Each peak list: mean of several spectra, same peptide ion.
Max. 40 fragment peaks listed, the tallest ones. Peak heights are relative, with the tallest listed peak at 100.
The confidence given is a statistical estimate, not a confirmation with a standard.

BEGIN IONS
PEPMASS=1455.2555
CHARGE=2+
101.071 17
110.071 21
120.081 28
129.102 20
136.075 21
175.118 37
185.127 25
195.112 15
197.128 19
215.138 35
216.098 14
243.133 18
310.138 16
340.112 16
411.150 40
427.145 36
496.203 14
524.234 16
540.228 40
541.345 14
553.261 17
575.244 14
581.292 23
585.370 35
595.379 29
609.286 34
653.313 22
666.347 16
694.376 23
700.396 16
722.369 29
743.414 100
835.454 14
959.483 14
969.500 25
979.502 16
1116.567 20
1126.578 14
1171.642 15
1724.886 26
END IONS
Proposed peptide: M[Carbamidomethyl]KDDAIIILDPVNQDVITDGLNNGIR, probability 50%
Fragment assignments:
175.12	y1
743.41	y7
959.48	y9
1171.64	y11
1724.89	y16
101.07	Imm-Q

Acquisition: The sample was obtained from Escherichia coli. Peptide fragmentation: HCD.